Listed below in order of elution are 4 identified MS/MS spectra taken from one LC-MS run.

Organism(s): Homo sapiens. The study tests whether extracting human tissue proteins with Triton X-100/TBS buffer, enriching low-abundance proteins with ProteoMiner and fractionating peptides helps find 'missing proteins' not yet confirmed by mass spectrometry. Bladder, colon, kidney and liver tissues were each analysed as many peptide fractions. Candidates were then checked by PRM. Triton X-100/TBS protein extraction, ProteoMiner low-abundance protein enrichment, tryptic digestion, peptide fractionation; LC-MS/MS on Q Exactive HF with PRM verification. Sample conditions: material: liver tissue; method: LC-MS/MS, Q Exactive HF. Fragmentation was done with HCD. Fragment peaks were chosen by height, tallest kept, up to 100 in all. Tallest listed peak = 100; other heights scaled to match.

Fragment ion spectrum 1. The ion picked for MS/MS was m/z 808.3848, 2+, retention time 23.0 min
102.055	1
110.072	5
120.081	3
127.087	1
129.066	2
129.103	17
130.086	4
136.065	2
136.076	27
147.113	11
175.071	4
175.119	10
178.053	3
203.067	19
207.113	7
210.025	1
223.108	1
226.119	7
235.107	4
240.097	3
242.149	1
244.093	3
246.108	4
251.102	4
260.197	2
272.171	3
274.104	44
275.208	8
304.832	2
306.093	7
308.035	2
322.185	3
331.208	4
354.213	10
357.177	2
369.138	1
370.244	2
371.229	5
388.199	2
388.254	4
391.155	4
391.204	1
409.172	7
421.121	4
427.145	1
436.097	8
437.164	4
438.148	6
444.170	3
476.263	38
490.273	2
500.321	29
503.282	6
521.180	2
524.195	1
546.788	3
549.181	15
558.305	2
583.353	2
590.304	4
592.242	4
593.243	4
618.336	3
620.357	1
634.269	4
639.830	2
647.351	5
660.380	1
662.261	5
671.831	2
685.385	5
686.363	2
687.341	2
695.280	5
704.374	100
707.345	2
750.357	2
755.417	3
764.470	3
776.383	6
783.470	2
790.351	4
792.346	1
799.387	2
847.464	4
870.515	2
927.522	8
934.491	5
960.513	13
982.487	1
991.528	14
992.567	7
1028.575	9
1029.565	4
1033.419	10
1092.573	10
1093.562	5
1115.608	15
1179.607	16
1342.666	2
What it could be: {"SDAYSTGSSLM[Oxidation]PQKK": "99%"}
Explained intensity: 44%; Source protein: Argininosuccinate lyase (ASL, P04424); Position in protein: 274-288; Species: Homo sapiens
Ion assignments: 147.113 -> y1, 275.208 -> y2, 500.321 -> y4, 647.351 -> y5, 847.464 -> y7, 934.491 -> y8, 991.528 -> y9, 1092.573 -> y10, 546.788 -> y10++, 1179.607 -> y11, 590.304 -> y11++, 1342.666 -> y12, 671.831 -> y12++, 707.345 -> y13++, 203.067 -> b2, 274.104 -> b3, 437.164 -> b4, 524.195 -> b5, 129.103 -> y1-H2O, 130.086 -> y1-NH3, 583.353 -> y5-CH4SO, 783.470 -> y7-CH4SO, 927.522 -> y9-CH4SO, 1028.575 -> y10-CH4SO, 1115.608 -> y11-CH4SO, 558.305 -> y11-CH4SO++, 175.071 -> a2, 246.108 -> a3, 409.172 -> a4, 776.383 -> p-CH4SO++, 799.387 -> p-H2O++, 354.213 -> internal PQK, 136.076 -> Y immonium

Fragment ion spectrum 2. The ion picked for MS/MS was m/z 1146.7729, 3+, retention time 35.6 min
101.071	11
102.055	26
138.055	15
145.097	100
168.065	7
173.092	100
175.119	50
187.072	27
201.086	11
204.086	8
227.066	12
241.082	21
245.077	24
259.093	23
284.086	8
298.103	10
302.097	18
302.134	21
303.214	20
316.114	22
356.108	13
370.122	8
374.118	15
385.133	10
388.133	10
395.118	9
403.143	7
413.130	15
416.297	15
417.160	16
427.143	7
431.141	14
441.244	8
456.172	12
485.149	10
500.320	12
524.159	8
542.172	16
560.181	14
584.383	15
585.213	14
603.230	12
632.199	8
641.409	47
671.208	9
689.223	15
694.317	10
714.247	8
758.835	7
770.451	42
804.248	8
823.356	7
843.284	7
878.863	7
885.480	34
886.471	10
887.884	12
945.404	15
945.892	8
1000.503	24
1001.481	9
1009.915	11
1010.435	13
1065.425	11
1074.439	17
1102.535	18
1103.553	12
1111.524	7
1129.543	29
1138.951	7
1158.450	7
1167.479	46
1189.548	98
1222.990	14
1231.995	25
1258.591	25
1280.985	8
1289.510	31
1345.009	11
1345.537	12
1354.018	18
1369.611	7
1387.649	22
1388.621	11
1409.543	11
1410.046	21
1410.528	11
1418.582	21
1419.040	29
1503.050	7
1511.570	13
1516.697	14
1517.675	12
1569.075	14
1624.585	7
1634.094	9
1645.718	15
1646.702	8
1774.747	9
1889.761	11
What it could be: {"TAEDGEEEDEGEEEDEEEEEEDDEGPALKR": "99%"}
Explained intensity: 73%; Source protein: Parathymosin (PTMS, P20962); Position in protein: 52-81; Species: Homo sapiens
Ion assignments: 175.119 -> y1, 303.214 -> y2, 416.297 -> y3, 584.383 -> y5, 641.409 -> y6, 770.451 -> y7, 885.480 -> y8, 1000.503 -> y9, 1129.543 -> y10, 1258.591 -> y11, 1387.649 -> y12, 694.317 -> y12++, 1516.697 -> y13, 758.835 -> y13++, 1645.718 -> y14, 823.356 -> y14++, 1774.747 -> y15, 887.884 -> y15++, 1889.761 -> y16, 945.404 -> y16++, 1009.915 -> y17++, 1074.439 -> y18++, 1138.951 -> y19++, 1167.479 -> y20++, 1231.995 -> y21++, 1289.510 -> y22++, 1354.018 -> y23++, 1511.570 -> y26++, 1569.075 -> y27++, 173.092 -> b2, 302.134 -> b3, 417.160 -> b4, 603.230 -> b6, 1111.524 -> y10-H2O, 1369.611 -> y12-H2O, 878.863 -> y15-H2O++, 1065.425 -> y18-H2O++, 1158.450 -> y20-H2O++, 1222.990 -> y21-H2O++, 1280.985 -> y22-NH3++, 1345.009 -> y23-H2O++, 1345.537 -> y23-NH3++, 1409.543 -> y24-H2O++, 1410.046 -> y24-NH3++, 1503.050 -> y26-NH3++, 1624.585 -> y28-H2O++, 456.172 -> b5-H2O, 585.213 -> b6-H2O, 714.247 -> b7-H2O, 843.284 -> b8-H2O, 145.097 -> a2, 187.072 -> internal GE, 201.086 -> internal AE, 227.066 -> internal ED-H2O, 241.082 -> internal EE-H2O, 245.077 -> internal ED, 259.093 -> internal EE, 284.086 -> internal EDG-H2O, 298.103 -> internal AED-H2O, 302.097 -> internal EDG, 316.114 -> internal AED, 356.108 -> internal EED-H2O, 370.122 -> internal EEE-H2O, 374.118 -> internal EED, 388.133 -> internal EEE, 431.141 -> internal EDGE, 102.055 -> E immonium

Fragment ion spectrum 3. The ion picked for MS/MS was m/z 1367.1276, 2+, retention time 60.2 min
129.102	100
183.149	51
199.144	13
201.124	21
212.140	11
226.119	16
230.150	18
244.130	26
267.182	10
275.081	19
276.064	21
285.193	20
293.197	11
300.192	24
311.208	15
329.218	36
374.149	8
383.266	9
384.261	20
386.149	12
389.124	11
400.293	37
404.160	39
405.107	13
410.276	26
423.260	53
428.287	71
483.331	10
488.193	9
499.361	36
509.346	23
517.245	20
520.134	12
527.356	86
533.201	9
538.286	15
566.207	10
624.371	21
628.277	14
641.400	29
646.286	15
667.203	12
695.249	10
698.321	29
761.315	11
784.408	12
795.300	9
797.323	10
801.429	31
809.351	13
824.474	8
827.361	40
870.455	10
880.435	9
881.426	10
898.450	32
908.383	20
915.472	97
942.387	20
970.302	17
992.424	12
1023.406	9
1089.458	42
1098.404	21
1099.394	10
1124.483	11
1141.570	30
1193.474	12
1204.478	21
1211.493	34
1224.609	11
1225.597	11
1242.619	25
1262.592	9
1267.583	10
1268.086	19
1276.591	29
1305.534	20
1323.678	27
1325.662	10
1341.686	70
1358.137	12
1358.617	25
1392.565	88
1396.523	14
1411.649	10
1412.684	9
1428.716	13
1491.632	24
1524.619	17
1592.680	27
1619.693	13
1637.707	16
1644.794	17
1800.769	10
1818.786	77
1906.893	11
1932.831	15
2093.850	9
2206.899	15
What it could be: {"KTVVVNC[Carbamidomethyl]NPETVSTDFDEC[Carbamidomethyl]DKLY": "99%"}
Explained intensity: 71%; Source protein: Carbamoyl-phosphate synthase [ammonia], mitochondrial (CPS1, P31327); Position in protein: 1009-1031; Species: Homo sapiens
Ion assignments: 423.260 -> y3, 538.286 -> y4, 698.321 -> y5, 827.361 -> y6, 942.387 -> y7, 1089.458 -> y8, 1204.478 -> y9, 1305.534 -> y10, 1392.565 -> y11, 1491.632 -> y12, 1592.680 -> y13, 1818.786 -> y15, 1932.831 -> y16, 2206.899 -> y18, 230.150 -> b2, 329.218 -> b3, 428.287 -> b4, 527.356 -> b5, 641.400 -> b6, 801.429 -> b7, 915.472 -> b8, 1141.570 -> b10, 1242.619 -> b11, 1341.686 -> b12, 1428.716 -> b13, 1644.794 -> b15, 1906.893 -> b17, 1276.591 -> b22++, 809.351 -> y6-H2O, 1800.769 -> y15-H2O, 212.140 -> b2-H2O, 311.208 -> b3-H2O, 410.276 -> b4-H2O, 509.346 -> b5-H2O, 624.371 -> b6-NH3, 784.408 -> b7-NH3, 898.450 -> b8-NH3, 1224.609 -> b11-H2O, 1225.597 -> b11-NH3, 1323.678 -> b12-H2O, 1267.583 -> b22-H2O++, 1268.086 -> b22-NH3++, 400.293 -> a4, 499.361 -> a5, 1358.617 -> p-NH3++, 199.144 -> internal VV, 201.124 -> internal TV, 244.130 -> internal DK, 275.081 -> internal NC[Carbamidomethyl], 276.064 -> internal C[Carbamidomethyl]D, 300.192 -> internal TVV, 374.149 -> internal VNC[Carbamidomethyl], 389.124 -> internal NC[Carbamidomethyl]N, 404.160 -> internal C[Carbamidomethyl]DK, 405.107 -> internal DEC[Carbamidomethyl], 488.193 -> internal VNC[Carbamidomethyl]N, 517.245 -> internal C[Carbamidomethyl]DKL, 520.134 -> internal DEC[Carbamidomethyl]D, 533.201 -> internal EC[Carbamidomethyl]DK

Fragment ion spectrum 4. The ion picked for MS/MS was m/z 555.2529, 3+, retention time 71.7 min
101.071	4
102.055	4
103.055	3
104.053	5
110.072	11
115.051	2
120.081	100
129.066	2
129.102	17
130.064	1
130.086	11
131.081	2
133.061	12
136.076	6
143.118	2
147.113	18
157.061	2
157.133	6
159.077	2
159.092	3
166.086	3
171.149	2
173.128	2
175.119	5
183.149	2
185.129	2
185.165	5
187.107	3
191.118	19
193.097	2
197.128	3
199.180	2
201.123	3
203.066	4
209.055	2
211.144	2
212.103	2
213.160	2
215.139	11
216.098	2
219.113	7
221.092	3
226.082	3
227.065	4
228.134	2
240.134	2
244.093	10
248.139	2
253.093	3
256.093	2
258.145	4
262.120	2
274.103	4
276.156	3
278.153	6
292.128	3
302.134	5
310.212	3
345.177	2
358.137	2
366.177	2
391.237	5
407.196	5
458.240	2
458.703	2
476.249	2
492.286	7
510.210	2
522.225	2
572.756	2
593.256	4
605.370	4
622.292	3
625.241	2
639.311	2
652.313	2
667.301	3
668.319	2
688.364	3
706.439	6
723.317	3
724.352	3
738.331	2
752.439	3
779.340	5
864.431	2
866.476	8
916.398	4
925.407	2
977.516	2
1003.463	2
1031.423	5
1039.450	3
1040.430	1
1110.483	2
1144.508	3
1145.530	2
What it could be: {"FASDVLDHWADMEK": "99%"}
Explained intensity: 58%
Ion assignments: 147.113 -> y1, 276.156 -> y2, 407.196 -> y3, 522.225 -> y4, 593.256 -> y5, 779.340 -> y6, 916.398 -> y7, 458.703 -> y7++, 1031.423 -> y8, 1144.508 -> y9, 572.756 -> y9++, 622.292 -> y10++, 723.317 -> y12++, 219.113 -> b2, 129.102 -> y1-H2O, 130.086 -> y1-NH3, 258.145 -> y2-H2O, 191.118 -> a2, 278.153 -> a3, 131.081 -> internal AS-CO, 159.077 -> internal AS, 185.165 -> internal VL-CO, 203.066 -> internal SD, 213.160 -> internal VL, 253.093 -> internal DH, 256.093 -> internal ASD-H2O, 274.103 -> internal ASD, 302.134 -> internal SDV, 366.177 -> internal LDH, 510.210 -> internal DHWA, 102.055 -> E immonium, 104.053 -> M immonium, 110.072 -> H immonium, 120.081 -> F immonium, 159.092 -> W immonium